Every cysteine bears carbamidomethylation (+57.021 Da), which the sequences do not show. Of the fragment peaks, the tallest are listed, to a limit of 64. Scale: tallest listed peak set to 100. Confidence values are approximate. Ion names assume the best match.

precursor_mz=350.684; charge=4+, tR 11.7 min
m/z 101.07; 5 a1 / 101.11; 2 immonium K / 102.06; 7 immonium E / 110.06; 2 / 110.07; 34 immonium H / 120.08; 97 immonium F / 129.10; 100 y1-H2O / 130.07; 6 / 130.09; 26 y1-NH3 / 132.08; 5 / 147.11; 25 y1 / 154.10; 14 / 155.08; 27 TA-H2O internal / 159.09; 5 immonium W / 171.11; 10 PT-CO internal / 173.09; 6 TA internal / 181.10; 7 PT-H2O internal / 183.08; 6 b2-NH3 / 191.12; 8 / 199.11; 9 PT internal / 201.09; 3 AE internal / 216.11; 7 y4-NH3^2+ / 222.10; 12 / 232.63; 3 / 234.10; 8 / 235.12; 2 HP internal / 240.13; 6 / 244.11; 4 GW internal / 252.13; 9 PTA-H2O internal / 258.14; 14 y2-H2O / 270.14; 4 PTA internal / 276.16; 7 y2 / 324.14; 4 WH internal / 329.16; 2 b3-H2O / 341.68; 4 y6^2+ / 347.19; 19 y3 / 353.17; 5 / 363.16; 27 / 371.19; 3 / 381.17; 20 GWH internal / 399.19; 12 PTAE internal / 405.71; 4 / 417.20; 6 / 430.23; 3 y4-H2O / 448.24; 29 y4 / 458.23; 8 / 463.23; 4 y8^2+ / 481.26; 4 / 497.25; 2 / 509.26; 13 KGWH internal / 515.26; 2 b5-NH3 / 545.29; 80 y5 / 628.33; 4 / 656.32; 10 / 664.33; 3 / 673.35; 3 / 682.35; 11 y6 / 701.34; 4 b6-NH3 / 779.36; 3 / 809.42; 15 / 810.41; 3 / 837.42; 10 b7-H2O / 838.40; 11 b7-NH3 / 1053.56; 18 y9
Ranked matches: {"QAFKGWHPTAEK": "99%"}
Mods: none
Chemical formula: C65H94N18O17
Calculated monoisotopic mass: 1398.7044 Da
Explained intensity: 80%
Cleavages seen: 8 of 11
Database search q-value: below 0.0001
Source protein: FAD-binding domain-containing protein (SMACR_07304, A0A8S8ZJW4)
Residues: 302-313
Taxon: Sordaria macrospora
Measured neutral mass: 1398.707 Da
Residues whose order the peaks leave open: Q1-F3, G5-W6

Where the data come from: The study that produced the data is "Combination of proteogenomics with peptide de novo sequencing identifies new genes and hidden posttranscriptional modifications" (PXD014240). Sampled organism(s): Sordaria macrospora. Cleavage enzyme: trypsin.